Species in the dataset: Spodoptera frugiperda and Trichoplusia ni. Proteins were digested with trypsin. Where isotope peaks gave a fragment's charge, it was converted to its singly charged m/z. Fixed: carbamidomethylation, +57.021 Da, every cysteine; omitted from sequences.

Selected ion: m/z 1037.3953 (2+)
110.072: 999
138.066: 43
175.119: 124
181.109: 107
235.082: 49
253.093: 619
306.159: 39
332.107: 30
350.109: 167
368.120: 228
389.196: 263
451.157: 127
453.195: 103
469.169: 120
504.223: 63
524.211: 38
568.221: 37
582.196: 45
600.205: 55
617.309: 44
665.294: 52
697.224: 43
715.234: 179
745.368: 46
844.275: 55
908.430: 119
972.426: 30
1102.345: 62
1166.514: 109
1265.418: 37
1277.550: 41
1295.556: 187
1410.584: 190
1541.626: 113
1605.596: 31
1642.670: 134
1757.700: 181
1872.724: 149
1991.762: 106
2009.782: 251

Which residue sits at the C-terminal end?
R (arginine).

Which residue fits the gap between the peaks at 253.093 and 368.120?
Observed 115.027, residue mass 115.027, matched to aspartate (D).

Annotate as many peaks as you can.
Imm-H 110.072
y1 175.119
b2-H2O 235.082
b2 253.093
y2 306.159
internal DDT 332.107
b3-H2O 350.109
b3 368.120
y3-CH4SO 389.196
b4-H2O 451.157
y3 453.195
b4 469.169
y4-CH4SO 504.223
y4 568.221
b5-H2O 582.196
b5 600.205
y5-CH4SO 617.309
b6-H2O 697.224
b6 715.234
y6-CH4SO 745.368
b7 844.275
y7-CH4SO 908.430
y7 972.426
y9-CH4SO 1166.514
b10 1265.418
y10-CH4SO 1295.556
y11-CH4SO 1410.584
y12-CH4SO 1541.626
y13-CH4SO 1642.670
y14-CH4SO 1757.700
y15-CH4SO 1872.724

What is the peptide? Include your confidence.
1) HDDTMDEEEYQLDM(ox)MR, probability 0.95
2) HDDTMDEEEYQLDMM(ox)R, probability 0.05

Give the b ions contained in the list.
b2, b3, b4, b5, b6, b7 and b10.

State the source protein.
Eukaryotic translation initiation factor 3 subunit H (LOC126911027, A0A2H1UZY3, Spodoptera frugiperda), residues 70 to 85.

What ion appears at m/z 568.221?
m/z 568.221 is labelled y4, which refers to the last 4 residues (DMMR), charge 1+.

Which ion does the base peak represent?
The identity of the m/z 110.072 peak is Imm-H: the immonium ion of histidine.